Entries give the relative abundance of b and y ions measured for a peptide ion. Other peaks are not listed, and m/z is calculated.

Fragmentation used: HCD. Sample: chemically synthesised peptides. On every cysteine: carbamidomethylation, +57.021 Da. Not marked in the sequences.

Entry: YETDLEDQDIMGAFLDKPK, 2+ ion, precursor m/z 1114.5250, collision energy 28
244.166 60 y2
293.113 47 b2
372.261 56 y3
487.287 18 y4
509.188 25 b4
600.372 15 y5
747.440 49 y6
860.435 40 y15 2+
866.341 23 b7
875.499 69 y8
968.472 100 y17 2+
1006.539 94 y9
1032.993 16 y18 2+
1109.427 16 b9
1119.623 22 y10
1234.650 41 y11
1362.709 22 y12
1477.736 45 y13

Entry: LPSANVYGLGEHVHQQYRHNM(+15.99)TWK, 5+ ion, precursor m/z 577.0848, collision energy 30
147.113 7 y1
211.144 6 b2
298.176 1 b3
333.192 6 y2
369.213 3 b4
483.256 35 b5
576.274 4 y8 2+
577.625 4 b16 3+
582.325 50 b6
594.286 15 y13 3+
637.301 1 y14 3+
656.308 47 y15 3+
694.003 15 y16 3+
695.318 4 y5
704.333 4 y10 2+
713.010 100 y17 3+
767.364 24 y18 3+
772.862 19 y11 2+
800.387 6 y19 3+
802.409 6 b8
822.397 9 y12 2+
890.926 7 y13 2+
983.958 6 y15 2+

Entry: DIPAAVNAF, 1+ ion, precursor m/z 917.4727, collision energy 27
229.118 4 b2
237.123 2 y2
326.171 8 b3
351.166 7 y3
397.208 16 b4
450.235 11 y4
468.245 71 b5
521.272 5 y5
567.314 30 b6
681.357 7 b7
689.362 100 y7
752.394 26 b8

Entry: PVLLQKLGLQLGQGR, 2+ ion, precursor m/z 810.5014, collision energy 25
175.119 5 y1
197.128 14 b2
232.140 6 y2
310.213 40 b3
417.220 19 y4
423.297 25 b4
530.305 8 y5
551.355 27 b5
655.899 25 y12 2+
658.363 27 y6
679.450 34 b6
712.441 65 y13 2+
771.447 18 y7
792.534 55 b7
828.469 100 y8
849.556 6 b8
941.553 82 y9
962.640 14 b9
1069.648 44 y10
1090.698 7 b10
1197.706 37 y11
1203.782 7 b11

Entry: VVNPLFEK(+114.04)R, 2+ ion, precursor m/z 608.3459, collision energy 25
175.119 3 y1
199.144 37 b2
313.187 38 b3
403.730 3 y5 2+
417.257 5 y2
452.256 46 y6 2+
509.277 99 y7 2+
523.324 3 b5
546.299 10 y3
558.812 7 y8 2+
670.392 3 b6
693.368 25 y4
806.452 8 y5
903.505 100 y6
1017.548 49 y7

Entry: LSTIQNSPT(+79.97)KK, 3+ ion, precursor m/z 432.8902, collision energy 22
147.113 10 y1
201.123 36 b2
275.208 3 y2
415.255 2 b4
441.708 7 y7 2+
498.250 13 y8 2+
548.774 75 y9 2+
553.275 8 y4
575.779 6 b10 2+
592.290 100 y10 2+
640.307 5 y5
754.349 6 y6
882.408 3 y7

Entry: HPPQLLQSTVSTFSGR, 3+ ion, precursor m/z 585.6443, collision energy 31
175.119 6 y1
230.619 1 b4 2+
232.140 4 y2
235.119 11 b2
287.161 7 b5 2+
319.172 11 y3
343.703 14 b6 2+
407.732 13 b7 2+
451.248 2 b8 2+
460.230 15 b4
466.241 19 y4
567.289 22 y5
573.314 43 b5
654.321 100 y6
686.398 37 b6
753.389 39 y7
814.457 17 b7
854.437 12 y8
901.489 5 b8
941.469 22 y9
1002.537 9 b9
1069.527 6 y10

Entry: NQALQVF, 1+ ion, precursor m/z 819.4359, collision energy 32
166.086 7 y1
243.109 82 b2
265.155 4 y2
314.146 100 b3
427.230 28 b4
555.289 11 b5
577.334 4 y5
654.357 5 b6

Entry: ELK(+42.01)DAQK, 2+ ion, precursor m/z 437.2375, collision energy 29
147.113 87 y1
243.134 2 b2
275.171 15 y2
300.155 14 b5 2+
316.174 24 y5 2+
346.208 40 y3
372.716 14 y6 2+
413.239 7 b3
461.235 100 y4
631.341 87 y5
744.425 14 y6